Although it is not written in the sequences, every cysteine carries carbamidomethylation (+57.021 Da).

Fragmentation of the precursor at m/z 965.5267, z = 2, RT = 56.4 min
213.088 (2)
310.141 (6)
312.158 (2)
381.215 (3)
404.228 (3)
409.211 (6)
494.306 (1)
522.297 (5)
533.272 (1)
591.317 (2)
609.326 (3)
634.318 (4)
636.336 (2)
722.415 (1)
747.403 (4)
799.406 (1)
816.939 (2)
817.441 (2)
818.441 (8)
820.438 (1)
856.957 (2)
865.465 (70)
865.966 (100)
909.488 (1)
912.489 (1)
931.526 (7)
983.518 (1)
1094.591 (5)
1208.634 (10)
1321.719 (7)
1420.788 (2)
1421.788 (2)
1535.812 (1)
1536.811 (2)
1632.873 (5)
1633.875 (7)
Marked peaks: 404.228 y4, 533.272 y5 +E, 634.318 y6 +T, 747.403 y7 +L, 818.441 y8 +A, 931.526 y9 +L, 1094.591 y10 +Y, 1208.634 y11 +N, 1321.719 y12 +I, 1420.788 y13 +V, 1535.812 y14 +D, 1632.873 y15 +P, 816.939 y15++, 865.465 y16++ +P, 609.326 b6, 722.415 b7 +I, 856.957 y16-NH3++, 591.317 b6-H2O, 213.088 int(PD), 310.141 int(PPD), 312.158 int(PDV), 409.211 int(PPDV), 522.297 int(PPDVI), 636.336 int(PPDVIN), 817.441 y15++ iso1, 865.966 y16++ iso1, 1421.788 y13 iso1, 1536.811 y14 iso1, 1633.875 y15 iso1
Match: LSPPDVINYLALTEATGR (secure, 99%)
Modified residues: none
Precursor mass error: +9.4 ppm
Share of listed intensity explained: 96%
Protein match: Pleckstrin homology domain-containing family S member 1 (PLEKHS1, Q5SXH7)
Protein's organism: Homo sapiens
Neutral mass: 1929.039 Da

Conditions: The sample analysed here came from Homo sapiens. Which fragmentation method? HCD.